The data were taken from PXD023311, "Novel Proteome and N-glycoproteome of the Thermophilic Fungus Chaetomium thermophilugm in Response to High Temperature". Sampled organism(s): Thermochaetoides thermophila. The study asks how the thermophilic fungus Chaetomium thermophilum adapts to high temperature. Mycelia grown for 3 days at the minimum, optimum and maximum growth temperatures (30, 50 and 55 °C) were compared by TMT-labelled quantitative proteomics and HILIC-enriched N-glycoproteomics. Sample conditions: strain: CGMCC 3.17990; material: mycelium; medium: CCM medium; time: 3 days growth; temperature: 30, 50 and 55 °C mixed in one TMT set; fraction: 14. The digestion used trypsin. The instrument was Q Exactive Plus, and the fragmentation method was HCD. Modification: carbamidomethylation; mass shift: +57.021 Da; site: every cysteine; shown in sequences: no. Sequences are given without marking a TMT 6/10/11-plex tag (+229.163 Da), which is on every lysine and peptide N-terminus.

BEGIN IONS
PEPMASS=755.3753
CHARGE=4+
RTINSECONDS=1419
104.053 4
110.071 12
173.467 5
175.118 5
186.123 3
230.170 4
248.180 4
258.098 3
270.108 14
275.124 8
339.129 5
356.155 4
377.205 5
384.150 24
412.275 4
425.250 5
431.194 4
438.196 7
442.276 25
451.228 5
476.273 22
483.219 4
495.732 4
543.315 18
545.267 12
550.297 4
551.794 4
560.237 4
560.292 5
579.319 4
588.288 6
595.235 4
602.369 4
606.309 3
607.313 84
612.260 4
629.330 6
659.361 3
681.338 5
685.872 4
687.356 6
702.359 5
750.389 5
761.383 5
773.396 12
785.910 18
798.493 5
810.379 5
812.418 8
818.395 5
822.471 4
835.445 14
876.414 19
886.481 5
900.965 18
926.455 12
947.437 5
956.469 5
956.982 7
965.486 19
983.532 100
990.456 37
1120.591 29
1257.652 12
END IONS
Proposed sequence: M[Oxidation]VMPGDNVEMVAEIHHPIAMEPGLR (almost certain, 99%)
Precursor error: -2.6 ppm; Bond coverage: 20 of 24; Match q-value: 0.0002; Source protein: Elongation factor Tu (CTHT_0065730, G0SGB5); Position in protein: 400-424; Stretches of unproven order: P4-G5, M20-E21, P22-L24
Ion assignments: 104.053 (immonium M), 110.071 (immonium H), 175.118 (y1), 230.170 (intact tag), 270.108 (internal PGD), 275.124 (internal HH), 377.205 (b1), 384.150 (internal PGDN), 412.275 (b2-CH4SO), 425.250 (y4-NH3), 431.194 (internal EMVA), 442.276 (y4), 451.228 (internal AEIH), 476.273 (b2), 483.219 (internal PGDNV), 543.315 (b3-CH4SO), 551.794 (y10-H2O 2+), 579.319 (a3), 607.313 (b3), 612.260 (internal PGDNVE), 629.330 (y11 2+), 685.872 (y12 2+), 702.359 (y6), 750.389 (y13 2+), 761.383 (b5), 773.396 (y7), 785.910 (y14 2+), 812.418 (b6-CH4SO), 835.445 (y15 2+), 876.414 (b6), 886.481 (y8), 900.965 (y16 2+), 926.455 (b7-CH4SO), 965.486 (y17 2+), 983.532 (y9), 990.456 (b7), 1120.591 (y10), 1257.652 (y11)